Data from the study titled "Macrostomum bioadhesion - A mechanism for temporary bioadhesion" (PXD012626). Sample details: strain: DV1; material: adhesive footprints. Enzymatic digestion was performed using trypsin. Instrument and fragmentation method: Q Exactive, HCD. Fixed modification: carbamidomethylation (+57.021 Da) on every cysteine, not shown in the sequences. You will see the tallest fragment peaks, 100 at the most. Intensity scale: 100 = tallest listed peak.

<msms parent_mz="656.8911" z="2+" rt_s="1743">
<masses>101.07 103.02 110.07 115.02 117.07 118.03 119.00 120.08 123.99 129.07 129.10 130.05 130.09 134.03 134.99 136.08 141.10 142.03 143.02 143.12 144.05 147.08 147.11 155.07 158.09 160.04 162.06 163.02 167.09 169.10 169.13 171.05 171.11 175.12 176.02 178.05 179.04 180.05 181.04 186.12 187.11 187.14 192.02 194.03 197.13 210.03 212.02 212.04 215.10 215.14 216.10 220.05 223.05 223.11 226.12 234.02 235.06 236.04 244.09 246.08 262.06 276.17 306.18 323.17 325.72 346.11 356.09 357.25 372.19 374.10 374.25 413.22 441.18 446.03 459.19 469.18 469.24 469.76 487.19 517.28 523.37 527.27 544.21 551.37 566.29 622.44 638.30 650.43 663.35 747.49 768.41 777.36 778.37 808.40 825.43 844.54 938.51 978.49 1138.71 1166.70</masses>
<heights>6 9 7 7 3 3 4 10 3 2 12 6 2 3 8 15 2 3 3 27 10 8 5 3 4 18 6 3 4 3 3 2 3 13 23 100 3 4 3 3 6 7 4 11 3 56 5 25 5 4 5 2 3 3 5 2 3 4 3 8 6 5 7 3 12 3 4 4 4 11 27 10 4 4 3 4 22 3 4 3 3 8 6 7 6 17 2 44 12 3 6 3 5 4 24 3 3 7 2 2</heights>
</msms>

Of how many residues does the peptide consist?
It contains 12 residues.

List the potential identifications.
RPVVVVPPPPQQ [0.99]

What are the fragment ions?
147.08 -> y1+ +Q; 372.19 -> y3+ +PQ; 469.24 -> y4+ +P; 566.29 -> y5+ +P; 663.35 -> y6+ +P; 551.37 -> b5+; 650.43 -> b6+ +V; 325.72 -> b6++; 747.49 -> b7+ +P; 374.25 -> b7++; 844.54 -> b8+ +P; 1166.70 -> b11+ +PPQ; 129.07 -> y1-H2O+; 130.05 -> y1-NH3+; 523.37 -> a5+; 622.44 -> a6+; 1138.71 -> a11+; 101.07 -> imm Q